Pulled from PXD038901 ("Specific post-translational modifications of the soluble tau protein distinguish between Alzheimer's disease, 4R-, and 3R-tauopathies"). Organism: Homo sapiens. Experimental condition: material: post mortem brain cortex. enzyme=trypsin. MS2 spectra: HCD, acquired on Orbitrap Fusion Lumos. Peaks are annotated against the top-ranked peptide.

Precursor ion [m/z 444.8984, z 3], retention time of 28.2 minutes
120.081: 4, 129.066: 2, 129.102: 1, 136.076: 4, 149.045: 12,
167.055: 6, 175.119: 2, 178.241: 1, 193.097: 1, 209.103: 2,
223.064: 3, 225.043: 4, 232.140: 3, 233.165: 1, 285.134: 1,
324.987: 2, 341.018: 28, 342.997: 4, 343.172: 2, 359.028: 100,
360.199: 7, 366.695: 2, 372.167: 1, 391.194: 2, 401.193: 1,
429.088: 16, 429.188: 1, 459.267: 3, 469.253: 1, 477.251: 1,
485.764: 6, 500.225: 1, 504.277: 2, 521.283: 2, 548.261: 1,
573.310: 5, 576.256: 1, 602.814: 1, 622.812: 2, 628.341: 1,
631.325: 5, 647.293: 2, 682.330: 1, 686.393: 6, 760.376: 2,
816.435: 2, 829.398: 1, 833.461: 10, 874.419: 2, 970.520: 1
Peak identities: [(120.081, "Imm-F"), (129.066, "b2"), (136.076, "Imm-Y"), (175.119, "y1"), (232.140, "y2"), (343.172, "y3-NH3"), (360.199, "y3"), (372.167, "int YAH"), (429.188, "int GYAH"), (459.267, "y4"), (469.253, "int AHFL"), (477.251, "y8-NH3 2+"), (485.764, "y8 2+"), (500.225, "b5"), (521.283, "y9 2+"), (573.310, "y5"), (602.814, "y10 2+"), (622.812, "y11-NH3 2+"), (631.325, "y11 2+"), (647.293, "b6"), (686.393, "y6"), (760.376, "b7"), (816.435, "y7-NH3"), (833.461, "y7"), (874.419, "b8"), (970.520, "y8")]
Best candidate: AGYAHFLNVQGR, confident
Mods: none
Calculated monoisotopic mass: 1331.6735 Da
Matched intensity: 29%
Bonds covered: 11 of 11
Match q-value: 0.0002
Protein: Iron-sulfur cluster assembly factor IBA57, mitochondrial (IBA57, Q5T440)
Position in protein: 94-105